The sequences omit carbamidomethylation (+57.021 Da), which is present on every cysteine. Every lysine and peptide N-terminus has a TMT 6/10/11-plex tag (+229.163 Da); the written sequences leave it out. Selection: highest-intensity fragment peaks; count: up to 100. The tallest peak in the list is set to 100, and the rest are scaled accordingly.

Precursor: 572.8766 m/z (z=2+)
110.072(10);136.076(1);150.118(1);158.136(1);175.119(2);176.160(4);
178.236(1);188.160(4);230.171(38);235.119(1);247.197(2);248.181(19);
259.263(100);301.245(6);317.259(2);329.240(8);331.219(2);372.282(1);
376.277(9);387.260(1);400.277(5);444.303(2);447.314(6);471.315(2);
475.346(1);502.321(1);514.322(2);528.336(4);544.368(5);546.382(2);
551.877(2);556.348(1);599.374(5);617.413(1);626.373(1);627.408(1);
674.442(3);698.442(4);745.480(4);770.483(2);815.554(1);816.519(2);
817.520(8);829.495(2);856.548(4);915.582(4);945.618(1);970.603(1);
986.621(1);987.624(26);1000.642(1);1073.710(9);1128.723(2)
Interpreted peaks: y1 = 376.277, y2 = 447.314, y3 = 546.382, y5 = 674.442, y6 = 745.480, y7 = 816.519, b1 = 329.240, b2 = 400.277, b3 = 471.315, b4 = 528.336, b5 = 599.374, b6 = 698.442, a1 = 301.245, a2 = 372.282, tag ion = 230.171
Possible peptides:
1. VAAGAVAK, 99%
Explained intensity: 30%
Backbone bonds with an ion: 7 of 7
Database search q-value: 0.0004
Protein match: Chorismate synthase (aroC, P31104)
Order taken from the database: none

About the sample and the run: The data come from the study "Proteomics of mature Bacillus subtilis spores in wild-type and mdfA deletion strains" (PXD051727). This sample is of Bacillus subtilis PY79 origin. Recorded for this sample: strain: PY79; material: mature spores; extract: high pH reversed-phase peptide fraction; fraction: 6. The proteins were cleaved with trypsin. Acquired on Orbitrap Fusion.